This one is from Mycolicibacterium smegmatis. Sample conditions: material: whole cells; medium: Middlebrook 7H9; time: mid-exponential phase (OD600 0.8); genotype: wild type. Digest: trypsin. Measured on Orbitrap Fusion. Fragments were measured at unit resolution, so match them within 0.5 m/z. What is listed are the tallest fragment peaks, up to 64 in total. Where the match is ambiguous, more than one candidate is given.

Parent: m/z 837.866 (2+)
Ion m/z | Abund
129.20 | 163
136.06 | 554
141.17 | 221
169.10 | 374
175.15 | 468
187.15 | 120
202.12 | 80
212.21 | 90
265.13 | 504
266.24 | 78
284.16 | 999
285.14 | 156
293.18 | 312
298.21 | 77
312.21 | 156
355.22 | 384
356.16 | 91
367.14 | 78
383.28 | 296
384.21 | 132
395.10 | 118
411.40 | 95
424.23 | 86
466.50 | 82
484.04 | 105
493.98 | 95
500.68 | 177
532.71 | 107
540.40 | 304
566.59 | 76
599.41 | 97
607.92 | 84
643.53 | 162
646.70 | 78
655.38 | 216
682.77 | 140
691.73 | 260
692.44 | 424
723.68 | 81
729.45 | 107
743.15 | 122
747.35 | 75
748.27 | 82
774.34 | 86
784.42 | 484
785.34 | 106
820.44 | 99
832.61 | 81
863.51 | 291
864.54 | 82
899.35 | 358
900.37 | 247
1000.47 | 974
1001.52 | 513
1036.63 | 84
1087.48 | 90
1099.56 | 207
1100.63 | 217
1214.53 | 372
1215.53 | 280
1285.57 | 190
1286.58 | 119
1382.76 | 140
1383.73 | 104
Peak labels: y1 +R (175.15); y2 +H (312.21); y3 +V (411.40); y4 +E (540.40); y5 +D (655.38); y6 +E (784.42); y7 +D (899.35); y8 +T (1000.47); y8++ (500.68); y9 +V (1099.56); y10 +D (1214.53); y10++ (607.92); y11 +A (1285.57); y11++ (643.53); y12 +P (1382.76); b2 +YE (293.18); y13-H2O++ (747.35); a2 (265.13); y6 M+1 (785.34); y7 M+1 (900.37); y8 M+1 (1001.52); y10 M+1 (1215.53); y11 M+1 (1286.58); y12 M+1 (1383.73)
Best candidate: YEPADVTDEDEVHR [99%]
Bond coverage: 12 of 13
Organism: Mycolicibacterium smegmatis
Neutral mass: 1673.717 Da